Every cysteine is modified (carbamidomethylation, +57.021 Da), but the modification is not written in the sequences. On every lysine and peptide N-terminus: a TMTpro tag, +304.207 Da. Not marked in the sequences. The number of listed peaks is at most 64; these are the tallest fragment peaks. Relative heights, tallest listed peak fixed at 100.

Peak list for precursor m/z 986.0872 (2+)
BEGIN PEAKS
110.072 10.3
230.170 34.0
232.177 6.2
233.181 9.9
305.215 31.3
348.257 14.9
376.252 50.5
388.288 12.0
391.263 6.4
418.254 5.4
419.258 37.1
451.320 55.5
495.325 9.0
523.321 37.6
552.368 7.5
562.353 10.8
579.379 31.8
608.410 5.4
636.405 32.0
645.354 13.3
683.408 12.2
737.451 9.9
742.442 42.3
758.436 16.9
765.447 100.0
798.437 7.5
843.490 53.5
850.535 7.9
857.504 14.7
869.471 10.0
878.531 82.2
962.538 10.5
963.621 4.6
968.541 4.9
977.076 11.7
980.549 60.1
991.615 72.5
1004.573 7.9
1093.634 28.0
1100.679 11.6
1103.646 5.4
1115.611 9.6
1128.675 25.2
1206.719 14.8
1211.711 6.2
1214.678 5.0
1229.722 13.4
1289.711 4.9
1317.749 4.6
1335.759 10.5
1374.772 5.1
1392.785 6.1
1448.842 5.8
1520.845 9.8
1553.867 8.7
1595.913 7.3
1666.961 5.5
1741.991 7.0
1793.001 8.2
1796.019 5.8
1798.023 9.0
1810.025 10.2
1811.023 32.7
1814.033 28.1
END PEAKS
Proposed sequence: AFLEILHTYQK
Confidence: almost certain, 99%
Calculated mass: 1970.1486 Da | Error: +5.7 ppm | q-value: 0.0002 | Protein: Paired amphipathic helix protein Sin3a (SIN3A, Q96ST3) | Species: Homo sapiens | Measured neutral mass: 1970.160 Da | Order not fixed by the main ion series: none
What each peak is:
BEGIN PEAKS
110.072 10.3 "immonium H"
230.170 34.0 "?"
232.177 6.2 "?"
233.181 9.9 "?"
305.215 31.3 "whole tag"
348.257 14.9 "a1"
376.252 50.5 "b1"
388.288 12.0 "?"
391.263 6.4 "?"
418.254 5.4 "?"
419.258 37.1 "?"
451.320 55.5 "y1"
495.325 9.0 "a2"
523.321 37.6 "b2"
552.368 7.5 "?"
562.353 10.8 "y2-NH3"
579.379 31.8 "y2"
608.410 5.4 "a3"
636.405 32.0 "b3"
645.354 13.3 "?"
683.408 12.2 "?"
737.451 9.9 "a4"
742.442 42.3 "y3"
758.436 16.9 "?"
765.447 100.0 "b4"
798.437 7.5 "?"
843.490 53.5 "y4"
850.535 7.9 "a5"
857.504 14.7 "?"
869.471 10.0 "?"
878.531 82.2 "b5"
962.538 10.5 "y5-H2O"
963.621 4.6 "a6"
968.541 4.9 "?"
977.076 11.7 "prec-H2O++"
980.549 60.1 "y5"
991.615 72.5 "b6"
1004.573 7.9 "?"
1093.634 28.0 "y6"
1100.679 11.6 "a7"
1103.646 5.4 "?"
1115.611 9.6 "?"
1128.675 25.2 "b7"
1206.719 14.8 "y7"
1211.711 6.2 "b8-H2O"
1214.678 5.0 "?"
1229.722 13.4 "b8"
1289.711 4.9 "?"
1317.749 4.6 "y8-H2O"
1335.759 10.5 "y8"
1374.772 5.1 "b9-H2O"
1392.785 6.1 "b9"
1448.842 5.8 "y9"
1520.845 9.8 "b10"
1553.867 8.7 "?"
1595.913 7.3 "y10"
1666.961 5.5 "?"
1741.991 7.0 "?"
1793.001 8.2 "?"
1796.019 5.8 "?"
1798.023 9.0 "?"
1810.025 10.2 "?"
1811.023 32.7 "?"
1814.033 28.1 "?"
END PEAKS
Probable second peptide in the scan: NPEIVFVADMTK, 2+, precursor 986.56. Ions: y2 552.368, b3 645.354, y3 683.408, b4 758.436, y4 798.437, b5 857.504, y5 869.471, y6 968.541, b6 1004.573, b7 1103.646, y7 1115.611, y8 1214.678, b9 1289.711, y11 1553.867

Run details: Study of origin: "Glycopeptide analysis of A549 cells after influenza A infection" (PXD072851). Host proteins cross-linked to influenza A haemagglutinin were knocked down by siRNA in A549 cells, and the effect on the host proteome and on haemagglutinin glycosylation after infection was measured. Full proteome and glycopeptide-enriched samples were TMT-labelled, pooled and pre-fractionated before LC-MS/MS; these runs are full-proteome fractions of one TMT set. Experimental condition: organism: Homo sapiens; influenza A virus; strain: A549; material: cells; fraction: F14. Cleavage enzyme: trypsin. The method of fragmentation was HCD.